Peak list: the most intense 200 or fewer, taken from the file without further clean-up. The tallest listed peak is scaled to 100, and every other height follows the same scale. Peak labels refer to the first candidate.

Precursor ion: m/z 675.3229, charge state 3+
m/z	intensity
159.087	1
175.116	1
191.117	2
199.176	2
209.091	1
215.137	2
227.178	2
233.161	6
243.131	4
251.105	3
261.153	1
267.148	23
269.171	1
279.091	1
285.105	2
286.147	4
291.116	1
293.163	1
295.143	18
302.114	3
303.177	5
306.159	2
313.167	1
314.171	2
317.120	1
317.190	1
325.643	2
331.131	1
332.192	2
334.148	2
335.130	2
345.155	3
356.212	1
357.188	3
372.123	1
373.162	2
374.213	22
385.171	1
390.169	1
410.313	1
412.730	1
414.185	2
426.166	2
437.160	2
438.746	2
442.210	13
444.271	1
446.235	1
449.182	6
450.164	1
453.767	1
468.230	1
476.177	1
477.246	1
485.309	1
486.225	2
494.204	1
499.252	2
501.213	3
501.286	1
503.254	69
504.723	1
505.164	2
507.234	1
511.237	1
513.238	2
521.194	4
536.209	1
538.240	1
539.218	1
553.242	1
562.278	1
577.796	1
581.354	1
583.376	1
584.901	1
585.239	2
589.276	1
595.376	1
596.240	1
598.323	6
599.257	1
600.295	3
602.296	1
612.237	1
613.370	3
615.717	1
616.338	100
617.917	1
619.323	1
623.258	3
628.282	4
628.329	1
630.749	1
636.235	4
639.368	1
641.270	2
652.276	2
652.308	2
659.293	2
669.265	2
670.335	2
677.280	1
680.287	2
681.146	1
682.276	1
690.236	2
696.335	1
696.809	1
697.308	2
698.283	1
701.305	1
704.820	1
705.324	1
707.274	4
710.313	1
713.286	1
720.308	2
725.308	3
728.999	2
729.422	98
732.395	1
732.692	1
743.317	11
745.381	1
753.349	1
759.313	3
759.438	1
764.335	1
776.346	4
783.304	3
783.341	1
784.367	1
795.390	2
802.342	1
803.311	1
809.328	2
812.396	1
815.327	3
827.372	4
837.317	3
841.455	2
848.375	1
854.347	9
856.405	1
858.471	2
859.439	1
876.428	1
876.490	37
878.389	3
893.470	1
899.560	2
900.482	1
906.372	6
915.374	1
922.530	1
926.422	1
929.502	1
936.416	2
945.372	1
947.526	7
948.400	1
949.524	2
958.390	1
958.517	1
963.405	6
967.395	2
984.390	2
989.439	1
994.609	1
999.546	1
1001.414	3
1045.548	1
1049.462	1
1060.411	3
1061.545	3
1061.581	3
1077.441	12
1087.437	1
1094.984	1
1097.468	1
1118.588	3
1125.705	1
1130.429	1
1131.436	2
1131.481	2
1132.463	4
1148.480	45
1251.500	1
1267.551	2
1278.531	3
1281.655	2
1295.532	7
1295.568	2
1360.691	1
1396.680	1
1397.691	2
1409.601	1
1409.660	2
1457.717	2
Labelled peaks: 175.116 is y1, 215.137 is internal LE-CO, 243.131 is internal LE, 267.148 is a2, 286.147 is y2-NH3, 295.143 is b2, 302.114 is internal WD, 303.177 is y2, 314.171 is internal LEA, 356.212 is y6-H2O 2+, 357.188 is y3-NH3, 374.213 is y3, 438.746 is y7 2+, 442.210 is b3, 446.235 is internal NAFL, 449.182 is internal FWD, 450.164 is internal DYGN, 486.225 is y4-NH3, 503.254 is y4, 598.323 is y5-H2O, 600.295 is a4, 616.338 is y5, 628.282 is b4, 725.308 is b5-H2O, 729.422 is y6, 743.317 is b5, 856.405 is y14-H2O 2+, 858.471 is y7-H2O, 876.490 is y7, 878.389 is a6, 906.372 is b6, 947.526 is y8, 963.405 is b7, 1060.411 is b8-NH3, 1061.581 is y9, 1077.441 is b8, 1118.588 is y10, 1148.480 is b9, 1278.531 is b10-NH3, 1281.655 is y11, 1396.680 is y12
Proposed sequence: FFFWDYGNAFLLEAQR
Chance of being right: 0.99
Alternatives: n/a
Molecular formula: C100H130N22O24
Calculated monoisotopic mass: 2022.9628 Da
Mass error: -7.9 ppm
Share of listed intensity explained: 67%
Bond coverage: 14 of 15
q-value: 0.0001
Species: Rattus norvegicus
Observed mass: 2022.947 Da

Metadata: Source organism: Rattus norvegicus. Recorded for this sample: strain: Sprague-Dawley; material: liver tissue. The proteins underwent trypsin digestion. Which instrument? impact II.